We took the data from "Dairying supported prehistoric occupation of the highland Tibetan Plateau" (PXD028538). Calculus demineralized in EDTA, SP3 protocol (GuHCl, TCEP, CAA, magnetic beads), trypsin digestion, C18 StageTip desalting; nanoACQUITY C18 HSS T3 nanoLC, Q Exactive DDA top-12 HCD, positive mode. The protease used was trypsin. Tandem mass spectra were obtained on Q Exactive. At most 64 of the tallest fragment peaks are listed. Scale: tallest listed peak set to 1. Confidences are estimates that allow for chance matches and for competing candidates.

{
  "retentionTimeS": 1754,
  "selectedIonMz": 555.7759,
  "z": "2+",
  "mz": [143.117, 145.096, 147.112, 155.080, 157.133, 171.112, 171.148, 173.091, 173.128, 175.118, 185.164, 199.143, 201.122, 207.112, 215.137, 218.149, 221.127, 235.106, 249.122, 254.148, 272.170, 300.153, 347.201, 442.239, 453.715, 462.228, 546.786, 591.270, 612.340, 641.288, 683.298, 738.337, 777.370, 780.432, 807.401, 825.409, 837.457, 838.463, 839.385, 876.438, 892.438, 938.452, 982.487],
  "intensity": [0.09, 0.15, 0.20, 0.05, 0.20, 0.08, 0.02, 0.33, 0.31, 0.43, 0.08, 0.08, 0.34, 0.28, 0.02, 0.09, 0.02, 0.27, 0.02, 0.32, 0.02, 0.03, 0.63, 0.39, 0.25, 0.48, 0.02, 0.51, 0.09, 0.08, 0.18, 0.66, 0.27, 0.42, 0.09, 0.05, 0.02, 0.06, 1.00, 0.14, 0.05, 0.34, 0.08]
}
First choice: ATVTFEN(+0.98)ATR (99%)
Modifications: deamidation on N7 | Formula: C47H75N13O18 | Calculated monoisotopic mass: 1109.5353 Da | Cleavages seen: 7 of 9 | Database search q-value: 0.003 | Observed mass: 1109.537 Da | Stretches of unproven order: A1-T2, A8-T9
Peak annotations:
175.12 y1
347.20 y3
462.23 y4
591.27 y5
738.34 y6
839.39 y7
938.45 y8
173.09 b2
155.08 b2-H2O
254.15 b3-H2O
145.10 a2
173.13 TV-CO internal
201.12 TV internal
221.13 TF-CO internal
249.12 TF internal